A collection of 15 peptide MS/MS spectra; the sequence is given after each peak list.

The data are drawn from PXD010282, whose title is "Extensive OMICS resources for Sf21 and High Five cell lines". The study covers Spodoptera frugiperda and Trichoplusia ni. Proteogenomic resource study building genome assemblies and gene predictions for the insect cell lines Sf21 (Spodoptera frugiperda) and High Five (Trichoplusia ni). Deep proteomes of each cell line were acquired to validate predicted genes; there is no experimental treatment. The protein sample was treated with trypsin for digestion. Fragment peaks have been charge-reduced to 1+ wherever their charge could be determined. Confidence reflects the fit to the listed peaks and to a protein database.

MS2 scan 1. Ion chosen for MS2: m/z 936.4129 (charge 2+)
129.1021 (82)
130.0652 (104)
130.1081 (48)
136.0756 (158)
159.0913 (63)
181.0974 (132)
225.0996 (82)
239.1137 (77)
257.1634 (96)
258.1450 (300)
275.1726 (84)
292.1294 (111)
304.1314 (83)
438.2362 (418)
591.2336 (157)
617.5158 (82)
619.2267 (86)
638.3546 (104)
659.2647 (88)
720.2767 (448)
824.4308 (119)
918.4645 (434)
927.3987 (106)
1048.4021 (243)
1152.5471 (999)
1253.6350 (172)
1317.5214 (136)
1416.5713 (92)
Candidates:
1. YC[Carbamidomethyl]ASHTPC[Carbamidomethyl]AWTVYQK: high, 90%
Assigned peaks:
* 129.10 = y1-H2O
* 136.08 = immonium Y
* 159.09 = immonium W
* 225.10 = internal-SH
* 239.11 = internal-HT
* 257.16 = y2-H2O
* 258.15 = y2-NH3
* 275.17 = y2
* 292.13 = internal-YQ
* 438.24 = y3
* 591.23 = a5
* 619.23 = b5
* 638.35 = y5
* 659.26 = b11-H2O^2+
* 720.28 = b6
* 824.43 = y6
* 927.40 = p-H2O^2+
* 1048.40 = b9
* 1152.55 = y9
* 1317.52 = b11-H2O
* 1416.57 = b12-H2O

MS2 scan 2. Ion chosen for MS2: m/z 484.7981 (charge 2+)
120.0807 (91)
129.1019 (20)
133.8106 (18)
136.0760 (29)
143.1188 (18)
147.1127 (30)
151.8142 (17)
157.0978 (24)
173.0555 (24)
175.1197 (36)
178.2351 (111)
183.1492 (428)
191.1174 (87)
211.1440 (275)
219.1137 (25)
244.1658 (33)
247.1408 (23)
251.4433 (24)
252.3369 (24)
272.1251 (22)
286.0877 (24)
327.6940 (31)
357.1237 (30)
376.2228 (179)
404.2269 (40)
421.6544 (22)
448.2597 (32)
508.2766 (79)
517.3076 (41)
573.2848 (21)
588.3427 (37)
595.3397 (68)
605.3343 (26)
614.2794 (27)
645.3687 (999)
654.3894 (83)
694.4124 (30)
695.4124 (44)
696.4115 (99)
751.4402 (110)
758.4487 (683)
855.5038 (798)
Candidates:
1. LPIGALTQR: very high, 99%
Assigned peaks:
* 175.12 = y1
* 183.15 = a2
* 211.14 = b2
* 404.23 = y3
* 517.31 = y4
* 588.34 = y5
* 645.37 = y6
* 758.45 = y7
* 855.50 = y8

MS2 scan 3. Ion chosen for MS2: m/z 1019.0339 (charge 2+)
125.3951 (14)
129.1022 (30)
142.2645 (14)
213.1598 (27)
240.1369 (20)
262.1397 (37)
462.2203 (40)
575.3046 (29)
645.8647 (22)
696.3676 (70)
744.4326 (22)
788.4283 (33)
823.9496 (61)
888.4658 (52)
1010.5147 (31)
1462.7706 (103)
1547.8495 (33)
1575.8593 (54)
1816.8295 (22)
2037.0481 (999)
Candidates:
1. VLAENEIDRHLTAIAEKD: high, 90%
Assigned peaks:
* 213.16 = b2
* 262.14 = y2
* 462.22 = y4
* 575.30 = y5
* 696.37 = b12^2+
* 788.43 = b14^2+
* 823.95 = b15^2+
* 888.47 = b16^2+
* 1010.51 = p-NH3^2+
* 1462.77 = b13
* 1547.85 = a14
* 1575.86 = b14

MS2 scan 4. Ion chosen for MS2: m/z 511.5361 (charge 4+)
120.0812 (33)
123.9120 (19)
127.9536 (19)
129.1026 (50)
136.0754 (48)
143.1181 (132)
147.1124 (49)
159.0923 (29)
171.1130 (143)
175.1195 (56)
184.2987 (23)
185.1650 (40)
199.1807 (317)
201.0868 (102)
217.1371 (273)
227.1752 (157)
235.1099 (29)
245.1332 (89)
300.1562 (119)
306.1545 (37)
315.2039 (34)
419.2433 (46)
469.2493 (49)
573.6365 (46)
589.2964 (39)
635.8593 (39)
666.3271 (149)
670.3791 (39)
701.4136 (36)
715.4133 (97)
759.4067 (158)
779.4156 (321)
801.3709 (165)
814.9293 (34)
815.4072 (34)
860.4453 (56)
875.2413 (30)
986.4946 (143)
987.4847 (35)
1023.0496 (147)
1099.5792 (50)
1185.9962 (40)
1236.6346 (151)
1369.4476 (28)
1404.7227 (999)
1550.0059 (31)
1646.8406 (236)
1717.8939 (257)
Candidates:
1. LLVAELPAHIGKPDEAVDR: very high, 99%
Assigned peaks:
* 143.12 = internal-VA-CO
* 171.11 = internal-VA
* 175.12 = y1
* 199.18 = a2
* 201.09 = internal-AE
* 227.18 = b2
* 300.16 = internal-VAE
* 306.15 = internal-PAH
* 419.24 = internal-LPAH
* 589.30 = y5
* 759.41 = y14^2+
* 801.37 = y7
* 814.93 = y15-H2O^2+
* 815.41 = y15-NH3^2+
* 986.49 = y9
* 1099.58 = y10
* 1236.63 = y11
* 1404.72 = y13
* 1646.84 = y15
* 1717.89 = y16

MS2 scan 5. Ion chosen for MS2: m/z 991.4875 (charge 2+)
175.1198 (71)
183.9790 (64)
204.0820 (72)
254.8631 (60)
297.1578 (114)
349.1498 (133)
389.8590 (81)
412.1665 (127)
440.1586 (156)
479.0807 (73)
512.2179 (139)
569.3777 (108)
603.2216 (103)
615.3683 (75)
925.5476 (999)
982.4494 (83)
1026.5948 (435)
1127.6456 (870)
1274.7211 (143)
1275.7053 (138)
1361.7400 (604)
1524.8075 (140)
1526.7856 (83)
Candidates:
1. EPAC[Carbamidomethyl]YSFTTPTGTPLLAR: high, 90%
Assigned peaks:
* 175.12 = y1
* 440.16 = b4-H2O
* 569.38 = y5
* 603.22 = b5-H2O
* 925.55 = y9
* 1026.59 = y10
* 1127.65 = y11
* 1274.72 = y12
* 1361.74 = y13
* 1524.81 = y14

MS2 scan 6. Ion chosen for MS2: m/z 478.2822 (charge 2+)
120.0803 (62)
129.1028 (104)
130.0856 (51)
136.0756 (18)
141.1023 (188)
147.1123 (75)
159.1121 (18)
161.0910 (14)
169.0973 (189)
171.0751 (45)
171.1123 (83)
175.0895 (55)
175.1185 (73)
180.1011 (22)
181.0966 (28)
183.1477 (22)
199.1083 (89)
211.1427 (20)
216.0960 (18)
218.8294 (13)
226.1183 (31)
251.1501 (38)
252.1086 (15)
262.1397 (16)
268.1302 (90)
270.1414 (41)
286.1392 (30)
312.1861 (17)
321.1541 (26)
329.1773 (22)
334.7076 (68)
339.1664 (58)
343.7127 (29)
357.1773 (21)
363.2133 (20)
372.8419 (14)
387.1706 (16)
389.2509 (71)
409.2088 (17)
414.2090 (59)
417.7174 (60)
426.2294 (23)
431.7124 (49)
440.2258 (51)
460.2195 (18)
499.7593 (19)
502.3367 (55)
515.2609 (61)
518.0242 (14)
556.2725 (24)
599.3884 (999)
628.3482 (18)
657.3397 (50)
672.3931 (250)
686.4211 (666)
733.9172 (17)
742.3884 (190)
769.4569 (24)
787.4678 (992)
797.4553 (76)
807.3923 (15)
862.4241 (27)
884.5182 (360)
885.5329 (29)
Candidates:
1. APTSPITLR: very high, 99%
Assigned peaks:
* 141.10 = a2
* 169.10 = b2
* 171.11 = internal-PT-CO
* 175.12 = y1
* 181.10 = internal-PT-H2O
* 183.15 = internal-PI-CO
* 199.11 = internal-PT
* 211.14 = internal-PI
* 268.13 = internal-PTS-H2O
* 270.14 = b3
* 286.14 = internal-PTS
* 334.71 = y6-H2O^2+
* 339.17 = b4-H2O
* 343.71 = y6^2+
* 357.18 = b4
* 389.25 = y3
* 502.34 = y4
* 599.39 = y5
* 686.42 = y6
* 769.46 = y7-H2O
* 787.47 = y7
* 884.52 = y8

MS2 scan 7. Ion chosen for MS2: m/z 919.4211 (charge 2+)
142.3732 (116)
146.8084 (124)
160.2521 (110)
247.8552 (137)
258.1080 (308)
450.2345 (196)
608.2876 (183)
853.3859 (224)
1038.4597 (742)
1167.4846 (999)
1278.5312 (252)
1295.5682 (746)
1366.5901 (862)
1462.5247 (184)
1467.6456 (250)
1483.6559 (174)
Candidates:
1. AGELTAQEANNMSATSSR: high, 90%
Assigned peaks:
* 258.11 = b3
* 450.23 = y4
* 853.39 = y8
* 1038.46 = y10
* 1167.48 = y11
* 1278.53 = y12-NH3
* 1295.57 = y12
* 1366.59 = y13
* 1467.65 = y14

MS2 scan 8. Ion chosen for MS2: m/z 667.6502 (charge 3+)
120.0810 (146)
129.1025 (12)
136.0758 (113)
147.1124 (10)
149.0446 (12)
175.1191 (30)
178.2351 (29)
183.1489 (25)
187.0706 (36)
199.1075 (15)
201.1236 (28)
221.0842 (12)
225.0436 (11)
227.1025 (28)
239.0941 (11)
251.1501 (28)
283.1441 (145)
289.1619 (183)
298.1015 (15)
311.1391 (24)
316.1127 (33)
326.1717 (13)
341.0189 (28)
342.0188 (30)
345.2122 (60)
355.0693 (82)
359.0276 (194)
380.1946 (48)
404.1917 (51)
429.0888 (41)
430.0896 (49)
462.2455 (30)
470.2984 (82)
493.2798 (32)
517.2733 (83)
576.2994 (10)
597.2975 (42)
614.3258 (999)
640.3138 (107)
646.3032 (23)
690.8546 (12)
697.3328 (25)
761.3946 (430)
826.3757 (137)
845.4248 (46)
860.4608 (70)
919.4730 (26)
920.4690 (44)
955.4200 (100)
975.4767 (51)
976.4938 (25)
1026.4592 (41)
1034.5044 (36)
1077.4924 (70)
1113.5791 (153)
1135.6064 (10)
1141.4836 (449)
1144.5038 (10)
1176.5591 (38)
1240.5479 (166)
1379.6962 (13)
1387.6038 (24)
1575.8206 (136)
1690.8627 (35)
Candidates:
1. LHELM[Oxidation]GEEADVFPIDNR: very high, 99%
Assigned peaks:
* 120.08 = immonium F
* 175.12 = y1
* 187.07 = internal-GE
* 251.15 = b2
* 289.16 = y2
* 298.10 = internal-GEE-H2O
* 316.11 = internal-GEE
* 326.17 = internal-PID
* 380.19 = b3
* 404.19 = y3
* 493.28 = b4
* 517.27 = y4
* 597.30 = y5-NH3
* 614.33 = y5
* 640.31 = b5
* 697.33 = b6
* 761.39 = y6
* 826.38 = b7
* 860.46 = y7
* 955.42 = b8
* 1026.46 = b9
* 1077.49 = b10-CH4SO
* 1141.48 = b10
* 1176.56 = b11-CH4SO
* 1240.55 = b11
* 1387.60 = b12

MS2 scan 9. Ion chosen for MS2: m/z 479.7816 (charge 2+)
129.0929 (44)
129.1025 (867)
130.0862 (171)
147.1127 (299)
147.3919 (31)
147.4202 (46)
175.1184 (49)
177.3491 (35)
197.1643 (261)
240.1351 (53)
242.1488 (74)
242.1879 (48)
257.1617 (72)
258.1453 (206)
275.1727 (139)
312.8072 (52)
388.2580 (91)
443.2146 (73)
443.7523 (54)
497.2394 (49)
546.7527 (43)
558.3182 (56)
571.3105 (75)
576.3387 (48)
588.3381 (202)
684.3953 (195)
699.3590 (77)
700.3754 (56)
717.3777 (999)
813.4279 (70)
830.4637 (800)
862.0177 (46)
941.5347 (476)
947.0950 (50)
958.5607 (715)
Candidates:
1. KIEAELQK: very high, 99%
Assigned peaks:
* 129.10 = y1-H2O
* 130.09 = y1-NH3
* 147.11 = y1
* 242.15 = internal-LQ
* 242.19 = b2
* 257.16 = y2-H2O
* 258.15 = y2-NH3
* 275.17 = y2
* 388.26 = y3
* 443.21 = internal-IEAE
* 571.31 = b5
* 588.34 = y5
* 684.40 = b6
* 717.38 = y6
* 830.46 = y7
* 958.56 = p

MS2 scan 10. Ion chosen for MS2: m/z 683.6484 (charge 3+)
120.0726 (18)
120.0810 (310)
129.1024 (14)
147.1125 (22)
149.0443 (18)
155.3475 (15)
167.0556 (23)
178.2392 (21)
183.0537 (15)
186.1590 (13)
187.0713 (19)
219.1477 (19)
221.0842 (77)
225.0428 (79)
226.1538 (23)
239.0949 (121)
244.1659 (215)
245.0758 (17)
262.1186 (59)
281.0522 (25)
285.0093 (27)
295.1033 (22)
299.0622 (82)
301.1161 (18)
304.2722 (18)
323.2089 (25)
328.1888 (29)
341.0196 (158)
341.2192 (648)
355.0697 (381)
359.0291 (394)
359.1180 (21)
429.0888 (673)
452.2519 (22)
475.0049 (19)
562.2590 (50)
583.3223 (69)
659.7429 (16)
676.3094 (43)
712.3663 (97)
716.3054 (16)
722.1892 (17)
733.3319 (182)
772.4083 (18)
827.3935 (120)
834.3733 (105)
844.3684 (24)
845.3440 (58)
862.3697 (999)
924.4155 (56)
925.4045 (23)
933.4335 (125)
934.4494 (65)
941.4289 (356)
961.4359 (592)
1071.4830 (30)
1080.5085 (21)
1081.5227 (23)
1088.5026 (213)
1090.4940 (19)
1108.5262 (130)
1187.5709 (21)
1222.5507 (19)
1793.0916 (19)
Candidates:
1. ERFENGEVFNDENQPPK: very high, 99%
Assigned peaks:
* 120.08 = immonium F
* 129.10 = y1-H2O
* 147.11 = y1
* 187.07 = internal-GE
* 226.15 = y2-H2O
* 244.17 = y2
* 245.08 = internal-DE
* 262.12 = internal-FN
* 301.12 = internal-ENG
* 323.21 = y3-H2O
* 341.22 = y3
* 359.12 = internal-NDE
* 452.25 = y4-NH3
* 562.26 = b4
* 583.32 = y5
* 676.31 = b5
* 712.37 = y6
* 716.31 = b6-NH3
* 733.33 = b6
* 827.39 = y7
* 834.37 = a7
* 844.37 = b7-H2O
* 845.34 = b7-NH3
* 862.37 = b7
* 924.42 = y8-NH3
* 941.43 = y8
* 961.44 = b8
* 1071.48 = y9-NH3
* 1080.51 = a9
* 1088.50 = y9
* 1090.49 = b9-H2O
* 1108.53 = b9
* 1187.57 = y10
* 1222.55 = b10

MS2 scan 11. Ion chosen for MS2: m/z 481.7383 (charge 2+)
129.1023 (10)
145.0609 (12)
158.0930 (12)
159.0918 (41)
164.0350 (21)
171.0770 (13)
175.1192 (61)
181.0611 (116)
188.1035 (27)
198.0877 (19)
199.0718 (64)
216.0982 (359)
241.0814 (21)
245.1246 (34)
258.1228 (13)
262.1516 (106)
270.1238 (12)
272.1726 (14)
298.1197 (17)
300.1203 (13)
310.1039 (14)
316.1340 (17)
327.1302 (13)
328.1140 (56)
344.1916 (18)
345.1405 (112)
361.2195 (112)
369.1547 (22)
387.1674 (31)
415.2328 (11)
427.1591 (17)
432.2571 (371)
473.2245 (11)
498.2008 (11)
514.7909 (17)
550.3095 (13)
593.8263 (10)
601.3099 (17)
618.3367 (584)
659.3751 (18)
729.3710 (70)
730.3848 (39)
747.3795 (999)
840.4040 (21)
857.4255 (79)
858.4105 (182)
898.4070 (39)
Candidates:
1. SQEWAVSR: very high, 99%
Assigned peaks:
* 158.09 = y1-NH3
* 159.09 = immonium W
* 175.12 = y1
* 188.10 = a2
* 198.09 = b2-H2O
* 199.07 = b2-NH3
* 216.10 = b2
* 245.12 = y2-NH3
* 258.12 = internal-WA
* 262.15 = y2
* 327.13 = b3-H2O
* 328.11 = b3-NH3
* 344.19 = y3-NH3
* 345.14 = b3
* 361.22 = y3
* 369.15 = internal-EWA-H2O
* 387.17 = internal-EWA
* 415.23 = y4-NH3
* 432.26 = y4
* 473.22 = p-NH3^2+
* 601.31 = y5-NH3
* 618.34 = y5
* 729.37 = y6-H2O
* 747.38 = y6
* 857.43 = y7-H2O
* 858.41 = y7-NH3

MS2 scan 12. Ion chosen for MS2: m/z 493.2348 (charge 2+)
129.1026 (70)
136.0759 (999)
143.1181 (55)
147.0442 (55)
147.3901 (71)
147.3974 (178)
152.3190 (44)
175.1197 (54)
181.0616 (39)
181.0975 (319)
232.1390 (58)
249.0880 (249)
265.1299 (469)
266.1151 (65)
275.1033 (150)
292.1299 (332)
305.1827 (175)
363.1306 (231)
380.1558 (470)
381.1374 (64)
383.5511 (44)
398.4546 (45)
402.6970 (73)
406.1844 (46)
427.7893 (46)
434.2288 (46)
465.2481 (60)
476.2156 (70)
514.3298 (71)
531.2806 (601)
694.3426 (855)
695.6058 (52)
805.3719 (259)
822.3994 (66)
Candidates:
1. YQYPESAK: very high, 99%
Assigned peaks:
* 129.10 = y1-H2O
* 136.08 = immonium Y
* 275.10 = b2-NH3
* 292.13 = b2
* 305.18 = y3
* 402.70 = y7-H2O^2+
* 434.23 = y4
* 531.28 = y5
* 694.34 = y6
* 805.37 = y7-NH3
* 822.40 = y7

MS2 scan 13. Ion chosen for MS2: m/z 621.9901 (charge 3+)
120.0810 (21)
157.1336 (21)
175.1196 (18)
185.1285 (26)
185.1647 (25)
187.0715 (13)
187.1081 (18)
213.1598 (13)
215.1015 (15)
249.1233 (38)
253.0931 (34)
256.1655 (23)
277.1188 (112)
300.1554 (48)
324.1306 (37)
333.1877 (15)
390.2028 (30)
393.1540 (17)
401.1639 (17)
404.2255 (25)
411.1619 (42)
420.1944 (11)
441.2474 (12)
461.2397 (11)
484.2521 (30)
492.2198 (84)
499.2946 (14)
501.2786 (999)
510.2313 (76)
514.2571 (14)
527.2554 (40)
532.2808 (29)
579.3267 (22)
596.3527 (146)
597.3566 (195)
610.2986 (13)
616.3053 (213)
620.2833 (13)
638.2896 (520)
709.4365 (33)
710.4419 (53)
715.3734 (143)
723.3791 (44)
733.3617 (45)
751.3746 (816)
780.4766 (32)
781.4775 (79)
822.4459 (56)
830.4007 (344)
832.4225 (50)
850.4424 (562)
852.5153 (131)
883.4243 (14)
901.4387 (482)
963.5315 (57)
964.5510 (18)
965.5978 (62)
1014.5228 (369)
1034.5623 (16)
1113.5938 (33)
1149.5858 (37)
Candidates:
1. DHASVQLVIADVDPATGR: very high, 99%
Assigned peaks:
* 157.13 = internal-IA-CO
* 175.12 = y1
* 185.13 = internal-IA
* 185.16 = internal-LV-CO
* 187.07 = internal-AD
* 187.11 = internal-SV
* 213.16 = internal-LV
* 215.10 = internal-DV
* 253.09 = b2
* 300.16 = internal-IAD
* 324.13 = b3
* 333.19 = y3
* 393.15 = b4-H2O
* 401.16 = internal-ADVD
* 404.23 = y4
* 411.16 = b4
* 484.25 = y5-NH3
* 492.22 = b5-H2O
* 501.28 = y5
* 510.23 = b5
* 610.30 = a6
* 616.31 = y6
* 620.28 = b6-H2O
* 638.29 = b6
* 715.37 = y7
* 723.38 = a7
* 733.36 = b7-H2O
* 751.37 = b7
* 822.45 = a8
* 830.40 = y8
* 850.44 = b8
* 883.42 = y9-H2O
* 901.44 = y9
* 963.53 = b9
* 1014.52 = y10
* 1034.56 = b10
* 1113.59 = y11
* 1149.59 = b11

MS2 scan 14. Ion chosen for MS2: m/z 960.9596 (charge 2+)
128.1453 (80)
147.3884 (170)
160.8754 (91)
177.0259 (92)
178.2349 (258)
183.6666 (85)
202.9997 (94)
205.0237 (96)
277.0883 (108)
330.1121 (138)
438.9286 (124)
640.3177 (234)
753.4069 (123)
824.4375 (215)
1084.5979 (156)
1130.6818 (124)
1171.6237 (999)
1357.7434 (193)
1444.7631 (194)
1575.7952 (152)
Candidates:
1. EAM[Oxidation]ESSVSFLALHEQAR: high, 90%
Assigned peaks:
* 277.09 = internal-M[Oxidation]E
* 330.11 = b3-H2O
* 640.32 = y5
* 753.41 = y6
* 824.44 = y7
* 1084.60 = y9
* 1171.62 = y10
* 1357.74 = y12
* 1444.76 = y13

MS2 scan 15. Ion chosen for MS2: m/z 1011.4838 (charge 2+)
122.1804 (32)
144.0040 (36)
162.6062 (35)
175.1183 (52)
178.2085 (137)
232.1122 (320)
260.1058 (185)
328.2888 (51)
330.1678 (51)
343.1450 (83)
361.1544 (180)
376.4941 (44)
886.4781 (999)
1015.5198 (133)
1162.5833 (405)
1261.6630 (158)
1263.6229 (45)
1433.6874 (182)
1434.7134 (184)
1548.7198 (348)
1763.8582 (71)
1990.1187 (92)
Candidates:
1. C[Carbamidomethyl]VTLDGDVFEPSGTLAGGAR: high, 90%
Assigned peaks:
* 175.12 = y1
* 232.11 = a2
* 260.11 = b2
* 330.17 = internal-TLD
* 343.15 = b3-H2O
* 361.15 = b3
* 886.48 = y10
* 1015.52 = y11
* 1162.58 = y12
* 1261.66 = y13
* 1433.69 = y15
* 1548.72 = y16